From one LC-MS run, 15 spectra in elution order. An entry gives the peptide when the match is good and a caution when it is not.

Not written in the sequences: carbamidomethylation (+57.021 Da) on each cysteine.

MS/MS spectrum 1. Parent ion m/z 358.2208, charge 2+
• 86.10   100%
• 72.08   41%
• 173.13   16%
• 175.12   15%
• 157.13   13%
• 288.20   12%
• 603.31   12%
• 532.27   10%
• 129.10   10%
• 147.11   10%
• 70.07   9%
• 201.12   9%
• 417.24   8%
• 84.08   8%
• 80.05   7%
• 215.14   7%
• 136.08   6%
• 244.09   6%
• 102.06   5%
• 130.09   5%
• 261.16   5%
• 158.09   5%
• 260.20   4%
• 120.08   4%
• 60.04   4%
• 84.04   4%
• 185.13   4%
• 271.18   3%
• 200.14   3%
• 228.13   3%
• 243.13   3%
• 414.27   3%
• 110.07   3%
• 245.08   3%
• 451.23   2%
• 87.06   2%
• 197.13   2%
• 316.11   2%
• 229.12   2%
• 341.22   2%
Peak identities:
  147.11 y1
  260.20 y2
  414.27 y4
  201.12 b2
  129.10 y1-H2O
  130.09 y1-NH3
  60.04 a1
  173.13 a2
  197.13 int IT-H2O
  215.14 int IT
  70.07 P immonium
  84.08 K-NH3 immonium
  86.10 L/I immonium
Peptide matches: {"SITPGIK": "45%"}

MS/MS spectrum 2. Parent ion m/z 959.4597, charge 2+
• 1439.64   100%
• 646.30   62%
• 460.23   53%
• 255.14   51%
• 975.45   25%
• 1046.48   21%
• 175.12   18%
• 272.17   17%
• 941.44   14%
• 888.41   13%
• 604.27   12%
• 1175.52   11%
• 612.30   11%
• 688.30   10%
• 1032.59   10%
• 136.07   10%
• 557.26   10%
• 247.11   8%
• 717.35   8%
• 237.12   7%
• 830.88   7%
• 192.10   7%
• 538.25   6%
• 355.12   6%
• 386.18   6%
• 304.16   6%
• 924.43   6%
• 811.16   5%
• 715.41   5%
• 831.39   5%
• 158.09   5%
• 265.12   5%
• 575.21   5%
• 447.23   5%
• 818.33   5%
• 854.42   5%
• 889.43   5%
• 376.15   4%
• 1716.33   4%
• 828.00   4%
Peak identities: no assignments
Peptide matches: unknown

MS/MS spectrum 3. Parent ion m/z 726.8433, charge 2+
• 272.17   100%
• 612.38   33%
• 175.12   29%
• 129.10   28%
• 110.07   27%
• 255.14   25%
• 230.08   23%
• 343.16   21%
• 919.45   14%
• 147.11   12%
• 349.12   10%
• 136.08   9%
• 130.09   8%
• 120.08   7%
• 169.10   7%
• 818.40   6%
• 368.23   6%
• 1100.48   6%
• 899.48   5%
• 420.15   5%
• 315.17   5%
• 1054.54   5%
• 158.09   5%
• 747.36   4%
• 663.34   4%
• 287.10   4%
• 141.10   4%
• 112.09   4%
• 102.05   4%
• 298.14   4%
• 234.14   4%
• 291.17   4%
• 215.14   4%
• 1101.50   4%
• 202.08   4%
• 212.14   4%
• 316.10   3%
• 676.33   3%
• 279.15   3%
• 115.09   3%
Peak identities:
  175.12 y1
  272.17 y2
  676.33 y6
  747.36 y7
  818.40 y8
  919.45 y9
  202.08 b2
  349.12 b3
  420.15 b4
  158.09 y1-NH3
  255.14 y2-NH3
  215.14 int LT
  112.09 R-NH3 immonium
Peptide matches: {"NSM(+15.99)ALTAASTTDPR with an M+1 precursor": "90%"}
PTMs: oxidation on M3 | Share of listed intensity explained: 46% | Bonds covered: 9 of 13

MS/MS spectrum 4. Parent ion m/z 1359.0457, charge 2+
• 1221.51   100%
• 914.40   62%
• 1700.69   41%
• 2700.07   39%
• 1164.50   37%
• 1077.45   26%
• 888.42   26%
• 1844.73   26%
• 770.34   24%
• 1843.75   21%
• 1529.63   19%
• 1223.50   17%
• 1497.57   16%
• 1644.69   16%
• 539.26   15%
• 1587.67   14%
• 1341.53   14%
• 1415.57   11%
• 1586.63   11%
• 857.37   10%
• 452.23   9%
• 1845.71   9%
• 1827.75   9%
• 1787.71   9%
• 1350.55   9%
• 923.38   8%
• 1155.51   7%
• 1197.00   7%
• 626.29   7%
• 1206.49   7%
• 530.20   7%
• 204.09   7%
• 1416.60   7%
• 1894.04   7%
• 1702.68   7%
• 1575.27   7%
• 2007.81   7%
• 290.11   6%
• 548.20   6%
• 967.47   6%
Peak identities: no assignments
Peptide matches: no confident match

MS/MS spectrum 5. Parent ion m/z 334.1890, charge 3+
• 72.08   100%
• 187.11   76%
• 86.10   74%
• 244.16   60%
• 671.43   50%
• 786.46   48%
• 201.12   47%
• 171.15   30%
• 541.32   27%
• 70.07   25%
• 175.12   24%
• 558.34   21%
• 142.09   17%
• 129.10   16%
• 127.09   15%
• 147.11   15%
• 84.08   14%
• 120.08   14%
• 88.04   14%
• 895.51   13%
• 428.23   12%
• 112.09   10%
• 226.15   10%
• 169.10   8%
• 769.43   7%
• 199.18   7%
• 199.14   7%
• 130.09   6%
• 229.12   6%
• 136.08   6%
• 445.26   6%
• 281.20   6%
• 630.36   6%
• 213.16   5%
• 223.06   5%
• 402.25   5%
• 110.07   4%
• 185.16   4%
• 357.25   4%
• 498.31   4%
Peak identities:
  175.12 y1
  445.26 y3
  558.34 y4
  671.43 y5
  786.46 y6
  428.23 y3-NH3
  541.32 y4-NH3
  769.43 y6-NH3
  88.04 a1
  187.11 a2
  201.12 int DI-CO
  229.12 int DI
  72.08 V immonium
  86.10 L/I immonium
  112.09 R-NH3 immonium
Peptide matches: {"DVDILNRR": "95%"}
PTMs: none | Share of listed intensity explained: 63% | Bonds covered: 5 of 7 | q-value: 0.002

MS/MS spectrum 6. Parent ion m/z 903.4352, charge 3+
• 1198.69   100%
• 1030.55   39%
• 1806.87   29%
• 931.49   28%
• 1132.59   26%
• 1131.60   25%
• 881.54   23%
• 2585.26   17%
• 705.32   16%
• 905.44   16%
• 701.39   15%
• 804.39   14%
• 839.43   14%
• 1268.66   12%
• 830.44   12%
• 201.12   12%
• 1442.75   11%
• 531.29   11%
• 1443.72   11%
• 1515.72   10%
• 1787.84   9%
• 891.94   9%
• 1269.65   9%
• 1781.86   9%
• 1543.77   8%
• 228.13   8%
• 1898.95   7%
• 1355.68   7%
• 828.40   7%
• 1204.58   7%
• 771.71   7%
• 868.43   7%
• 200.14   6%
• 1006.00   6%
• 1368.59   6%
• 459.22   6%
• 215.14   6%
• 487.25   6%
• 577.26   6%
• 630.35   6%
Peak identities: no assignments
Peptide matches: not identified

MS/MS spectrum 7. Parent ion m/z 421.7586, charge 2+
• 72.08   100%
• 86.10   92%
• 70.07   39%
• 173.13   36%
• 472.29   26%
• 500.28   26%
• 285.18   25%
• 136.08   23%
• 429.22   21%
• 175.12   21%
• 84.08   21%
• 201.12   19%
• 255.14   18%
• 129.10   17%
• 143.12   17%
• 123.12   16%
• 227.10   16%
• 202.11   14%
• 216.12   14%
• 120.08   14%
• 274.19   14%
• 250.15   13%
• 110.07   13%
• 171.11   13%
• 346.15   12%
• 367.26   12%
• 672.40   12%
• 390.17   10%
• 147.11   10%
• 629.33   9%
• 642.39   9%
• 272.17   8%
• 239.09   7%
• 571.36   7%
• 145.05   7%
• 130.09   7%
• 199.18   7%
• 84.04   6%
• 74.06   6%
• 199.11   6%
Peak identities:
  175.12 y1
  272.17 y2
  472.29 y4
  672.40 y6
  171.11 b2
  255.14 y2-NH3
  143.12 a2
  173.13 int TV-CO
  201.12 int TV
  70.07 P immonium
  72.08 V immonium
  74.06 T immonium
  86.10 L/I immonium
Peptide matches: {"VATVSLPR": "30%", "SISIGLPR": "30%"}
Another sequence also explains some of the peaks.

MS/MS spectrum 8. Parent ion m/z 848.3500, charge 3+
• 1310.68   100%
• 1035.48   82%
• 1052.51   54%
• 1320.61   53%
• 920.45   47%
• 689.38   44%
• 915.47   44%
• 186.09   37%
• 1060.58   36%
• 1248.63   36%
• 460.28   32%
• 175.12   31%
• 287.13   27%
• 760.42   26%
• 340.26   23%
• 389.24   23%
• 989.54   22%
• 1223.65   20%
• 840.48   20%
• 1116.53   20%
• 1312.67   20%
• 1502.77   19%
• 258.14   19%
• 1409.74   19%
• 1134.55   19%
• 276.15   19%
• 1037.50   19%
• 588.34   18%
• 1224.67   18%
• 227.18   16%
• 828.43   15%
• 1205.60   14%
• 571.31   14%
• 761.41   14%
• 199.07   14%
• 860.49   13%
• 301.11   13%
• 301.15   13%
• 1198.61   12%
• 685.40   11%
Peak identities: no assignments
Peptide matches: no reliable match

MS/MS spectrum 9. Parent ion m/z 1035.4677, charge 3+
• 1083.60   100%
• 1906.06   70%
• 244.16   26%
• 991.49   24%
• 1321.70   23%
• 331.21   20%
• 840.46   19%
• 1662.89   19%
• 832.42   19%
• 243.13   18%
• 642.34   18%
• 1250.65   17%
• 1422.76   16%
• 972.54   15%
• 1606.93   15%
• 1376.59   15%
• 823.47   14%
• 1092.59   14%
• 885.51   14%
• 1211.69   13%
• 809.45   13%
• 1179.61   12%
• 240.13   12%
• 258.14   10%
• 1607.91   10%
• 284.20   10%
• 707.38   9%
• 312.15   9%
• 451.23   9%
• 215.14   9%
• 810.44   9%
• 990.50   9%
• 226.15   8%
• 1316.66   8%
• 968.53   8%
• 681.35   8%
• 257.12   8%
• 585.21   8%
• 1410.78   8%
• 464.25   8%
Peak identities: no assignments
Peptide matches: none found

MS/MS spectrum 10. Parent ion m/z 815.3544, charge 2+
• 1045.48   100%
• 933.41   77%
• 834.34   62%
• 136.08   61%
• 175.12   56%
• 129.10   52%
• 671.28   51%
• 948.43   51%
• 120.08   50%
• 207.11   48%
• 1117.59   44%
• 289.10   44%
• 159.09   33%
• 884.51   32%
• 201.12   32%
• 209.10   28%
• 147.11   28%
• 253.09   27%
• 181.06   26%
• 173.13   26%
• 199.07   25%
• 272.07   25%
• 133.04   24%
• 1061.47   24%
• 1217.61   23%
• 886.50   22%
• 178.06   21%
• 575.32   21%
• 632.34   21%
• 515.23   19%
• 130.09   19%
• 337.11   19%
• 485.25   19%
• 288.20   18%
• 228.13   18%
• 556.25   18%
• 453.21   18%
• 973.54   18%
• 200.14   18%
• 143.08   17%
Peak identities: no assignments
Peptide matches: no reliable match

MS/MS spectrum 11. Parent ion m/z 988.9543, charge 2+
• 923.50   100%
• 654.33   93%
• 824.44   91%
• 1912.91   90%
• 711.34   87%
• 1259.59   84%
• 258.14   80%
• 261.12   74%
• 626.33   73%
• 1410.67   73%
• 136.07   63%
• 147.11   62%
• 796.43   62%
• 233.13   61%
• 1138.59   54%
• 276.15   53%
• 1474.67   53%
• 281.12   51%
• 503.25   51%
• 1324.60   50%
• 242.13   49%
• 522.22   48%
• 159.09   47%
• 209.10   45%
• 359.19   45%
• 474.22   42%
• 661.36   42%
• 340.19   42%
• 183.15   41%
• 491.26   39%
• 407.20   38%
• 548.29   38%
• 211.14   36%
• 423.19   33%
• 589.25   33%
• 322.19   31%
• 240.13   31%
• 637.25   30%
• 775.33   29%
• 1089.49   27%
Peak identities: no assignments
Peptide matches: unassigned

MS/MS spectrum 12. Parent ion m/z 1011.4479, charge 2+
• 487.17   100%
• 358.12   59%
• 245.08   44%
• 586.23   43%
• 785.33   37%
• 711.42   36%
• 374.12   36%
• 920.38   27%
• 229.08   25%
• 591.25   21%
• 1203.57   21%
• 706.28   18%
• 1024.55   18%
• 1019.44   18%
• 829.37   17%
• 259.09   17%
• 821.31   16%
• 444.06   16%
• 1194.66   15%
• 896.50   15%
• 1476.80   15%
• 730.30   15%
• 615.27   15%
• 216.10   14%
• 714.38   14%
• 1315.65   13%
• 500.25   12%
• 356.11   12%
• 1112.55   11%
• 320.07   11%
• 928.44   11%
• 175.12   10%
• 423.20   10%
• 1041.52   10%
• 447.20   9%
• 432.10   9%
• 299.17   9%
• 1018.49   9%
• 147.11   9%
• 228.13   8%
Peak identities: no assignments
Peptide matches: no peptide assigned

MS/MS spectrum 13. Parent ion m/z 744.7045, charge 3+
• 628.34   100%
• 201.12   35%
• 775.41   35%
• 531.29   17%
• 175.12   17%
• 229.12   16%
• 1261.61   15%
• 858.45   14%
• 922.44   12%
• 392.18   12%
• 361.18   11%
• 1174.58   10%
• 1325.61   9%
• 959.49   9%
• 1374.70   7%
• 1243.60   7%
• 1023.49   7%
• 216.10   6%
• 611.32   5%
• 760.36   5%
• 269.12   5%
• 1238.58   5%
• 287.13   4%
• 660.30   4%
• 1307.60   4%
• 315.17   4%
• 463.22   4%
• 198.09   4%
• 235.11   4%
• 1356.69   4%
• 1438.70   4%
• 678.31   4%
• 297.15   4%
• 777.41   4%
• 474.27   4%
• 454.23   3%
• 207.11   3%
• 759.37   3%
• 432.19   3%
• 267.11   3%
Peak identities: no assignments
Peptide matches: no peptide assigned

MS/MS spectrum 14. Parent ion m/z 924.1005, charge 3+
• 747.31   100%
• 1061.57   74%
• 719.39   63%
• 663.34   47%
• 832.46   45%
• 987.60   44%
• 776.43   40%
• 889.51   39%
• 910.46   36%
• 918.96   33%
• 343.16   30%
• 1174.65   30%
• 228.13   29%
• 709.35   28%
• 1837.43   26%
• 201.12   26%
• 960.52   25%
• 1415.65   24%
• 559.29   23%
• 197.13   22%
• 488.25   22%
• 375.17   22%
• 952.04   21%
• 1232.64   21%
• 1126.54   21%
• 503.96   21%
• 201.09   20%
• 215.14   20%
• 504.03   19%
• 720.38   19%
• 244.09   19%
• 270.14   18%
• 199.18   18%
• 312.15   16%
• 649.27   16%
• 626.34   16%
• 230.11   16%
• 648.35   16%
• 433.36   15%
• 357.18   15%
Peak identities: no assignments
Peptide matches: none found

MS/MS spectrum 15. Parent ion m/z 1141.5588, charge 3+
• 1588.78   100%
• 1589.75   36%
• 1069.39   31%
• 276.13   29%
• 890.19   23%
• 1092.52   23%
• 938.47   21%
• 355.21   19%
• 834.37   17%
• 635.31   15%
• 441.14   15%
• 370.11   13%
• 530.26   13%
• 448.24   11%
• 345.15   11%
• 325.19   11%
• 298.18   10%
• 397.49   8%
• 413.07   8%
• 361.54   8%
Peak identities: no assignments
Peptide matches: none found

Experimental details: The biological material was derived from Schistosoma mansoni. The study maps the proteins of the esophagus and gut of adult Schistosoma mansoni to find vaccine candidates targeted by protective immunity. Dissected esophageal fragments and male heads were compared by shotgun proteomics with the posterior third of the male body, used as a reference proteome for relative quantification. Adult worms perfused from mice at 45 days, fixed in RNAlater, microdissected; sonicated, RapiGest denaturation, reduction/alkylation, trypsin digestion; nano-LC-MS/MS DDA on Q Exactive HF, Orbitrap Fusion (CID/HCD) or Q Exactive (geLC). Sample conditions: material: male head; time: adult, 45 days after mouse infection; sex: male. Protease: trypsin.